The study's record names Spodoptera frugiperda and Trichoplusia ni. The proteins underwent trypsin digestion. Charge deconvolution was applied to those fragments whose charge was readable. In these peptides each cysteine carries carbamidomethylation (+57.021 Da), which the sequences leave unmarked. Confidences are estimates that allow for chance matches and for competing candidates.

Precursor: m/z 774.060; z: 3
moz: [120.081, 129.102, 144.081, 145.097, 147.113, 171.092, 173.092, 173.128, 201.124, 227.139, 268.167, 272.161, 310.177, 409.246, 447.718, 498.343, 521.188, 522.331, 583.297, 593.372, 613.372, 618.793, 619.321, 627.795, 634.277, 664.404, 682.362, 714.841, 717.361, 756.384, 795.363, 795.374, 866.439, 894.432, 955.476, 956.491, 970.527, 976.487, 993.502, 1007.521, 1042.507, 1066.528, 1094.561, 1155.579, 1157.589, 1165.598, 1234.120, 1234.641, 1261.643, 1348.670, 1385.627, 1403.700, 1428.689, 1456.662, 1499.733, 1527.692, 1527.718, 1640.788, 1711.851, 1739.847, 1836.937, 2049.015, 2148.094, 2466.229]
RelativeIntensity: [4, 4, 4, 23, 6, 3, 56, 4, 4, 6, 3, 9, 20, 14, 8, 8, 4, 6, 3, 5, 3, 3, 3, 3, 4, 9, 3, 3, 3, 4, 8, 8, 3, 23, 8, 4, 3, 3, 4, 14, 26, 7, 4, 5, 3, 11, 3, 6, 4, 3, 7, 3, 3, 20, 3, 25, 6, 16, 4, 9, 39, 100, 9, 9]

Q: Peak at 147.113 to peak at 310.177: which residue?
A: The gap amounts to 163.064; the matching residue is tyrosine (Y) at residue mass 163.063.

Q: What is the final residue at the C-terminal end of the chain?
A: That is lysine (K).

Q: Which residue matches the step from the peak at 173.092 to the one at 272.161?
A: A difference of 99.069 is observed; it matches valine (V), residue mass 99.068.

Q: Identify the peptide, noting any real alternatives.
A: TAVPDAREPEVLSCMAAIVYK (0.99)

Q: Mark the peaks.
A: [(129.102, "y1-H2O"), (145.097, "a2"), (147.113, "y1"), (173.092, "b2"), (173.128, "LS-CO internal"), (201.124, "LS internal"), (268.167, "AVP internal"), (272.161, "b3"), (310.177, "y2"), (409.246, "y3"), (522.331, "y4"), (583.297, "b11++"), (593.372, "y5"), (619.321, "y11-NH3++"), (664.404, "y6"), (955.476, "y8"), (976.487, "y17++"), (1042.507, "y9"), (1066.528, "b10"), (1165.598, "b11"), (1261.643, "b12-NH3"), (1348.670, "b13-NH3"), (1836.937, "y16"), (2049.015, "y18"), (2148.094, "y19")]